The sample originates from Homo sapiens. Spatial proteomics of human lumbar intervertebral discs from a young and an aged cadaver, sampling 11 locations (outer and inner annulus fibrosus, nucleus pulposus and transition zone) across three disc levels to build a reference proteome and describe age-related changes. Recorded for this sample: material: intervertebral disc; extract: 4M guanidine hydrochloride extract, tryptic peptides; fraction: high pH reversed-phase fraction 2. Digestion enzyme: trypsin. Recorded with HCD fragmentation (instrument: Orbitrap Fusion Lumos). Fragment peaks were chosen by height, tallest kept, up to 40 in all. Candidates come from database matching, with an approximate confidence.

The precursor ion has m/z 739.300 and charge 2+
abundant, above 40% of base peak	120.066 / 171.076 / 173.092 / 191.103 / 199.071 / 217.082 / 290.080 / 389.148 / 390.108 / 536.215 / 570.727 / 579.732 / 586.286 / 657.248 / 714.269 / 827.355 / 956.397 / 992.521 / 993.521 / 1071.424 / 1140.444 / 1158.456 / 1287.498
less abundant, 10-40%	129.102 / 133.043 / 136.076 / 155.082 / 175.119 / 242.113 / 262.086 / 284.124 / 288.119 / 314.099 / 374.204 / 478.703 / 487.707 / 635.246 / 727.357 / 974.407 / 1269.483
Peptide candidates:
* C(cam)EVMHGIEDSEAT [secure]
PTMs: carbamidomethylation on C1
Chemical formula: C58H92N16O25S2
Calculated monoisotopic mass: 1476.5861 Da
Share of listed intensity explained: 67%
Bond coverage: 10 of 12
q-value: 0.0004
From protein: Aggrecan core protein (ACAN, P16112)
Protein positions: 133-145
Taxon: Homo sapiens
Observed mass: 1476.585 Da
Marked peaks: y2-H2O 173.092 | b7 827.355 | b9 1071.424 | b11 1287.498 | b10-H2O 2+ 570.727 | b2 290.080 | b8 956.397 | b9 2+ 536.215 | y2 191.103 | b10-H2O 1140.444 | y1 120.066 | b10 1158.456 | b10 2+ 579.732 | b5 657.248 | b6 714.269 | b3 389.148 | int(SE-H2O) 199.071 | int(SE) 217.082 | a2 262.086 | b11-H2O 1269.483 | b8 2+ 478.703 | a1 133.043 | b11-H2O 2+ 635.246 | int(SEA) 288.119